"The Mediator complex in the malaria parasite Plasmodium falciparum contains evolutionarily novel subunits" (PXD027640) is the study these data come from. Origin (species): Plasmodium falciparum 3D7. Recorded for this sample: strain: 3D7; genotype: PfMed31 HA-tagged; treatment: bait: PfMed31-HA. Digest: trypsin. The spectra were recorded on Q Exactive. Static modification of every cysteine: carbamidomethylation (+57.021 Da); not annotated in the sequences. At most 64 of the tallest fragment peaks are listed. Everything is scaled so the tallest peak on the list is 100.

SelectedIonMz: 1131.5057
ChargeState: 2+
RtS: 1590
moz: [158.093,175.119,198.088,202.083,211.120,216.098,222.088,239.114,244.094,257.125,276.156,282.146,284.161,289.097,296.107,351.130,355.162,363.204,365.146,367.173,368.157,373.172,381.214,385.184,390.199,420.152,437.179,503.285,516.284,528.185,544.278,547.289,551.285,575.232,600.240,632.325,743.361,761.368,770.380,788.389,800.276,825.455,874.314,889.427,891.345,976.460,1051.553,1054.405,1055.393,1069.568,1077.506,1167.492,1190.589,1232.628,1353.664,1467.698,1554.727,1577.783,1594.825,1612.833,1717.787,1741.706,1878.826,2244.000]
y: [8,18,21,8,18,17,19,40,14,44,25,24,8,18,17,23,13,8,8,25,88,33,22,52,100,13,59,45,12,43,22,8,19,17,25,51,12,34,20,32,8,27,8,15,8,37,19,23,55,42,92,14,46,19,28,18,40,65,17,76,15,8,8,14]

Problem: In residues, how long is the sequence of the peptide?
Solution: The peptide has 18 residues.

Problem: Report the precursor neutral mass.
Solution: Using (m/z − 1.00728) × 2, the mass is 2260.997 Da.

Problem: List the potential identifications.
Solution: QQQCYSNYITSQEEINEK (99%)

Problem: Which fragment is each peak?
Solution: 198.088 (internal SQ-H2O), 202.083 (internal SN), 216.098 (internal SQ), 239.114 (b2-H2O), 244.094 (internal NE), 257.125 (b2), 276.156 (y2), 289.097 (internal QC), 365.146 (internal YSN), 367.173 (b3-H2O), 368.157 (b3-NH3), 373.172 (y3-NH3), 385.184 (b3), 390.199 (y3), 503.285 (y4), 528.185 (b4-NH3), 632.325 (y5), 743.361 (y6-H2O), 761.368 (y6), 889.427 (y7), 891.345 (b7-H2O), 976.460 (y8), 1054.405 (b8-H2O), 1055.393 (b8-NH3), 1077.506 (y9), 1167.492 (b9-H2O), 1190.589 (y10), 1353.664 (y11), 1467.698 (y12), 1554.727 (y13), 1717.787 (y14), 1741.706 (b14-H2O)

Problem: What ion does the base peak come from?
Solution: Ion: y3. m/z: 390.199. Corresponds to the last 3 residues (NEK), charge 1+.

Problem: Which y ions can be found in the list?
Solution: y2, y3, y4, y5, y6, y7, y8, y9, y10, y11, y12, y13 and y14.

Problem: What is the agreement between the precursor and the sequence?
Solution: Calculated m/z: 1131.5026; error: +2.7 ppm.

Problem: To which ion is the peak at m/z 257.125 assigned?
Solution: Ion: b2. m/z: 257.125. Corresponds to the first 2 residues (QQ), charge 1+.